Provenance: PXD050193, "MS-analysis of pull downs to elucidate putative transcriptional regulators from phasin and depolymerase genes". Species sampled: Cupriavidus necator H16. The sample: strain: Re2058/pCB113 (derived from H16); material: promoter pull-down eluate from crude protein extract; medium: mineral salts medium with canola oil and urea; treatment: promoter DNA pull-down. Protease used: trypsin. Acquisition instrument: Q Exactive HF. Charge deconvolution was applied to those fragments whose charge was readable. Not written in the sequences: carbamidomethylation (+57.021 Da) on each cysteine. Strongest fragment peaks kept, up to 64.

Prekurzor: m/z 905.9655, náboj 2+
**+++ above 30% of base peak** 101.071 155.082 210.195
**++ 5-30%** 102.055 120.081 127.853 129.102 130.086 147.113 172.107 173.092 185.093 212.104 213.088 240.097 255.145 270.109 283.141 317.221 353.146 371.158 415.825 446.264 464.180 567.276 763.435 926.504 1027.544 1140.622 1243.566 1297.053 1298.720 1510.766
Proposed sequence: ATQPDGTLTYAFVEAVK, high
PTMs: none; Chemical formula: C82H127N19O27; Matched intensity: 77%; Backbone bonds with an ion: 10 of 16; Protein match: cytochrome-c oxidase (ccoN, Q0K9A6); Residues: 416-432; Protein's organism: Cupriavidus necator; Residues the ladder does not order: A1-T2, P4-D5, G6-T7, A11-V13, A15-V16
Matched peaks:
ion	m/z
imm(Q)	101.071
b2-18	155.082
b3-18	283.141
y14	1510.766
y1	147.113
y9	1027.544
imm(F)	120.081
y1-18	129.102
b2	173.092
y7	763.435
internal PD-28	185.093
y3	317.221
internal PDG	270.109
y10	1140.622
y1-17	130.086
y8	926.504
internal PDGT	371.158
y4	446.264
y12	1298.720
internal PD	213.088
imm(E)	102.055